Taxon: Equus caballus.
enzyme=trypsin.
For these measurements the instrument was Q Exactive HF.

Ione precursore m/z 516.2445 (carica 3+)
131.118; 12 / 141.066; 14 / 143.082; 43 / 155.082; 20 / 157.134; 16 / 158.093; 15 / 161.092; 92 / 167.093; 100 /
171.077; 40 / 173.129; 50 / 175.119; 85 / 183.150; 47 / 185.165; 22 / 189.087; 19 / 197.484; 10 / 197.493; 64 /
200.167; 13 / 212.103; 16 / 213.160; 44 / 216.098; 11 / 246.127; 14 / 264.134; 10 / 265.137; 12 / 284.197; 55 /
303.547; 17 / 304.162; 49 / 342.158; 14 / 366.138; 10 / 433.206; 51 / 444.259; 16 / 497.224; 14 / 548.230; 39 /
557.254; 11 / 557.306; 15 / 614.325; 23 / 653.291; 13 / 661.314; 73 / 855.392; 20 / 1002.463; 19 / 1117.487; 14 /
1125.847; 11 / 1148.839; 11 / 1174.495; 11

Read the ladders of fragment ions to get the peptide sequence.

A precursor at m/z 516.2445 with charge 3+ means a neutral mass of 1545.712 Da.

With water plus a proton (19.018) as the starting point, the y ladder from the C-terminus reads:
y1 175.119: +156.101 = R
y2 304.162: +129.043 = E
y3 433.206: +129.044 = E
y4 548.230: +115.024 = D
y5 661.314: +113.084 = L/I
y6 855.392: +194.078 = H(+57.02)
y7 1002.463: +147.071 = F
y8 1117.487: +115.024 = D
Step from the last y ion to MH+: 429.23 = unidentified residues

Sequence with mass gaps: {429.23}DFH(+57.02)LDEER. Leu and Ile weigh the same, so both are written L.

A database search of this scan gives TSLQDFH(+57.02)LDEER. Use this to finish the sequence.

Gap 429.23 -> TSLQ (429.222)
The whole peptide comes to 1545.706 Da, against 1545.712 measured.

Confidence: probable, 90%
Ions assigned: y1-NH3 158.093 | a2 161.092 | b2-H2O 171.077 | y1 175.119 | b2 189.087 | y2 304.162 | internal-FH(+57.02) 342.158 | y3 433.206 | y4 548.230 | y5 661.314 | y6 855.392 | y7 1002.463 | y8 1117.487